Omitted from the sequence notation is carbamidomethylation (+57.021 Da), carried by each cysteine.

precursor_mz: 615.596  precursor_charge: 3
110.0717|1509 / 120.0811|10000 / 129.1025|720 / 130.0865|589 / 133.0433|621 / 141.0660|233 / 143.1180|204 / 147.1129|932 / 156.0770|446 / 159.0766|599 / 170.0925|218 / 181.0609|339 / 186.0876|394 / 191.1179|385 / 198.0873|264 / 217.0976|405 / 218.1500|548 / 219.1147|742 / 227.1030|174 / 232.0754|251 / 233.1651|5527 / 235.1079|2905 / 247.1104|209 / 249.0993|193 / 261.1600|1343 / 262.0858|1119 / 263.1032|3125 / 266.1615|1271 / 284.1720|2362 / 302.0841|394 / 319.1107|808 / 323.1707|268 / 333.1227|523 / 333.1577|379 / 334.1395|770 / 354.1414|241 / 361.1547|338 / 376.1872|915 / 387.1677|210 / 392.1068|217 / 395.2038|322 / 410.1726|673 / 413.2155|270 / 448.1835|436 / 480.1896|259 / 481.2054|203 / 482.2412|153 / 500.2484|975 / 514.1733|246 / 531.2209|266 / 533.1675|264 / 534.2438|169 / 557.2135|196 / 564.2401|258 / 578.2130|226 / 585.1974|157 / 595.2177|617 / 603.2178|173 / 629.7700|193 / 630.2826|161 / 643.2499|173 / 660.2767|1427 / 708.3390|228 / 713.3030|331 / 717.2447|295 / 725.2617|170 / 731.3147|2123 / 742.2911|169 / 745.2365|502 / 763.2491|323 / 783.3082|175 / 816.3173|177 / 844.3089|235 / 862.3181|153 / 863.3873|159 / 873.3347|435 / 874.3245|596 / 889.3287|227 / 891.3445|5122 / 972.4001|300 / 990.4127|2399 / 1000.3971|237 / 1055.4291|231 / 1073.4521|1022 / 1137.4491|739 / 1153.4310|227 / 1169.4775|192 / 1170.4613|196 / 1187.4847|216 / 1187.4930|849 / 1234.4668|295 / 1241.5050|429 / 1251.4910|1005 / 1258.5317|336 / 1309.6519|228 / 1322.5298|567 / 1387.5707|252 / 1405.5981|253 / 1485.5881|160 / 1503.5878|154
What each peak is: 147.1129 = y1 | 284.1720 = y2 | 413.2155 = y3 | 500.2484 = y4 | 660.2767 = y5 | 731.3147 = y6 | 891.3445 = y7 | 990.4127 = y8 | 1137.4491 = y9 | 1251.4910 = y10 | 1322.5298 = y11 | 261.1600 = b2 | 376.1872 = b3 | 708.3390 = b6 | 129.1025 = y1-H2O | 130.0865 = y1-NH3 | 266.1615 = y2-H2O | 395.2038 = y3-H2O | 482.2412 = y4-H2O | 643.2499 = y5-NH3 | 713.3030 = y6-H2O | 873.3347 = y7-H2O | 874.3245 = y7-NH3 | 972.4001 = y8-H2O | 1073.4521 = y9-CH4SO | 1187.4930 = y10-CH4SO | 1234.4668 = y10-NH3 | 1258.5317 = y11-CH4SO | 1405.5981 = y12-CH4SO | 233.1651 = a2 | 186.0876 = int. AN | 191.1179 = int. FA-CO | 219.1147 = int. FA | 232.0754 = int. CA | 235.1079 = int. FD-CO | 247.1104 = int. M(+15.99)V | 262.0858 = int. NM(+15.99) | 263.1032 = int. FD | 333.1227 = int. ANM(+15.99) | 333.1577 = int. FAN | 334.1395 = int. DFA | 354.1414 = int. SEH | 361.1547 = int. NM(+15.99)V | 392.1068 = int. CAC | 410.1726 = int. FDF | 448.1835 = int. DFAN | 480.1896 = int. FANM(+15.99) | 481.2054 = int. FDFA | 514.1733 = int. CSEH | 110.0717 = imm H | 120.0811 = imm F | 133.0433 = imm C(cam)
Putative IDs:
1) IFDFANM(+15.99)VCACSEHK (prob. 0.99)
Order taken from the database: I1-F2

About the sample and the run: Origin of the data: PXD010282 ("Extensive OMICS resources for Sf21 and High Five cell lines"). Organisms in this study: Spodoptera frugiperda and Trichoplusia ni. Sample conditions: strain: Sf21; material: cells; extract: tryptic peptides, high pH reversed-phase prefractionated; method: MaxQuant Andromeda peak list, HCD FTMS. The peptides result from digestion with trypsin. The software merged each recognised isotope cluster into one peak at charge 1.